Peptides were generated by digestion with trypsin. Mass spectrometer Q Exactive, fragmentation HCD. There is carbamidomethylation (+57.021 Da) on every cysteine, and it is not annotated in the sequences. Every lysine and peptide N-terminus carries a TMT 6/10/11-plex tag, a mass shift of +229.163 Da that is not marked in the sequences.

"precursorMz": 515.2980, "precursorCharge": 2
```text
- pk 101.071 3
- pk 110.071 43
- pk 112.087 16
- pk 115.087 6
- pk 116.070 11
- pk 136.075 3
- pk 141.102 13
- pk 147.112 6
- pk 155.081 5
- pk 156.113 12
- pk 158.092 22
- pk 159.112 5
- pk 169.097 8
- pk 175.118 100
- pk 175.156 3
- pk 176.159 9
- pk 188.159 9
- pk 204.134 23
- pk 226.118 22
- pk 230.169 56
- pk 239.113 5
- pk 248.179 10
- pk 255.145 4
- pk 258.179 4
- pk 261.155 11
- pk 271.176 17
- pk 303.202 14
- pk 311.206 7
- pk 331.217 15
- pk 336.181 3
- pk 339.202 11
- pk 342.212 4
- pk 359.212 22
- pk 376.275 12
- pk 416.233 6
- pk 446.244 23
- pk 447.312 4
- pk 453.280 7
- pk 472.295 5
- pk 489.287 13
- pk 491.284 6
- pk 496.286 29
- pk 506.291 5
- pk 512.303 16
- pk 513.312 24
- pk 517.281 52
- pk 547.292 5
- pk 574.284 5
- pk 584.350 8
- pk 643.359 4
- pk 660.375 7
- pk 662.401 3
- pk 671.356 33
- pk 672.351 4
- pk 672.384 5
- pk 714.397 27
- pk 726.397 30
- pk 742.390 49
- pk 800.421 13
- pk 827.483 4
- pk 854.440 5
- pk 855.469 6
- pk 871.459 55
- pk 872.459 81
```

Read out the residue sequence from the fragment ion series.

The precursor has m/z 515.2980 and charge 2+, which gives a neutral mass of 1028.581 Da.

y series from the C-terminal end, starting value H2O + H+ (19.018):
y1 175.118: +156.100 = R
y 513.312: +338.194 = a gap (residues unknown)
y 584.350: +71.038 = A
Step from the final y ion to the whole peptide (MH+): 445.24 = perhaps D + T, or E + S, after taking off the terminal +229.16 (order unknown)

b ladder, read from the N-terminal end, beginning with a proton (1.007):
b1 359.212: +358.205 = E with the terminal +229.16
b2 446.244: +87.032 = S
b3 517.281: +71.037 = A
b5 671.356: +154.075 = perhaps G + P (order unknown)
b6 742.390: +71.034 = A
b7 855.469: +113.079 = L/I
Spacing between the final b ion and MH+ minus water: 156.11 = R

From these steps alone: ESA[154.075]ALR. L stands for leucine or isoleucine, which have the same mass.

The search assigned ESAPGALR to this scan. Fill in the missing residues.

- PG: calculated 154.074, observed 154.075
Total: 1028.582 Da calculated, 1028.581 Da from the precursor.

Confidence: 0.99
Annotation:
112.09 → R-NH3 immonium
141.10 → int(AP-CO)
155.08 → int(PG)
158.09 → y1-NH3
169.10 → int(AP)
175.12 → y1
226.12 → int(APG)
230.17 → tag ion
271.18 → y2-NH3
331.22 → a1
339.20 → int(PGAL)
342.21 → y3-NH3
359.21 → b1
446.24 → b2
489.29 → a3
496.29 → y5-NH3
506.29 → prec-H2O 2+
513.31 → y5
517.28 → b3
584.35 → y6
643.36 → a5
671.36 → b5
714.40 → a6
742.39 → b6
827.48 → a7
855.47 → b7